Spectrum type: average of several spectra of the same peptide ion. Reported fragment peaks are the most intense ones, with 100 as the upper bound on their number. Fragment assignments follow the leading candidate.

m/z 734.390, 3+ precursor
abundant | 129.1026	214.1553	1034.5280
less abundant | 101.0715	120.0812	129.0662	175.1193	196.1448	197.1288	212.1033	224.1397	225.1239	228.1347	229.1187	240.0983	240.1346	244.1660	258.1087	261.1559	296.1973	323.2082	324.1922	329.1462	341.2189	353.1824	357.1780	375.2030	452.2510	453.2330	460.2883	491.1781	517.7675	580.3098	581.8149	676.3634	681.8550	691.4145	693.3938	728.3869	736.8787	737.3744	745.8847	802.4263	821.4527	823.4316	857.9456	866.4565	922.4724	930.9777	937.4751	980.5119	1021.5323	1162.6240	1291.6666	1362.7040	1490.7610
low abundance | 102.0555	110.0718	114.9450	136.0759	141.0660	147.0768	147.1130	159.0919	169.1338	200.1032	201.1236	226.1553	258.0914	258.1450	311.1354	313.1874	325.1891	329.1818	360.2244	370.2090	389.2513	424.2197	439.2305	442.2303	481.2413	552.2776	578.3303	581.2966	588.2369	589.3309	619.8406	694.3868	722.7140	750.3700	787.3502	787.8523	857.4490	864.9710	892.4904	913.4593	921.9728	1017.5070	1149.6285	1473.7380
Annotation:
| m/z | ion |
|---|---|
| 175.1193 | y1 +R |
| 389.2513 | y3 +TI |
| 460.2883 | y4 +A |
| 589.3309 | y5 +E |
| 676.3634 | y6 +S |
| 823.4316 | y7 +F |
| 937.4751 | y8 +N |
| 1034.5280 | y9 +P |
| 517.7675 | y9(2+) |
| 1162.6240 | y10 +K |
| 581.8149 | y10(2+) |
| 1291.6666 | y11 +E |
| 1362.7040 | y12 +A |
| 681.8550 | y12(2+) |
| 1490.7610 | y13 +Q |
| 745.8847 | y13(2+) |
| 802.4263 | y14(2+) +I |
| 866.4565 | y15(2+) +Q |
| 930.9777 | y16(2+) +E |
| 980.5119 | y17(2+) +V |
| 341.2189 | b3 +QLV |
| 1017.5070 | y9-NH3 |
| 1473.7380 | y13-NH3 |
| 736.8787 | y13-H2O(2+) |
| 737.3744 | y13-NH3(2+) |
| 857.4490 | y15-H2O(2+) |
| 857.9456 | y15-NH3(2+) |
| 921.9728 | y16-H2O(2+) |
| 922.4724 | y16-NH3(2+) |
| 224.1397 | b2-H2O |
| 225.1239 | b2-NH3 |
| 323.2082 | b3-H2O |
| 324.1922 | b3-NH3 |
| 452.2510 | b4-H2O |
| 453.2330 | b4-NH3 |
| 580.3098 | b5-H2O |
| 581.2966 | b5-NH3 |
| 693.3938 | b6-H2O |
| 821.4527 | b7-H2O |
| 892.4904 | b8-H2O |
| 1021.5323 | b9-H2O |
| 1149.6285 | b10-H2O |
| 101.0715 | a1 |
| 214.1553 | a2 |
| 728.3869 | precursor-H2O(3+) |
| 200.1032 | int(QA) |
| 201.1236 | int(VE-CO) |
| 212.1033 | int(PN) |
| 226.1553 | int(KP) |
| 229.1187 | int(VE) |
| 240.0983 | int(EQ-H2O) |
| 240.1346 | int(EK-H2O) |
| 258.1087 | int(EQ) |
| 258.1450 | int(EK) |
| 311.1354 | int(QAE-H2O) |
| 313.1874 | int(IQA) |
| 329.1462 | int(QAE) |
| 329.1818 | int(AEK) |
| 357.1780 | int(VEQ) |
| 370.2090 | int(QIQ) |
| 442.2303 | int(IQAE) |
| 102.0555 | imm. E |
| 120.0812 | imm. F |
| 694.3868 | b6-H2O isotope |
Matches:
- QLVEQIQAEKPNFSEATIR (0.99)
Modifications: none
Elemental formula: C96H157N27O32
Intensity explained: 73%
Bond coverage: 16 of 18
Stretches of unproven order: Q1-L2, T17-I18

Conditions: This sample is of Escherichia coli origin. Fragmentation technique: HCD.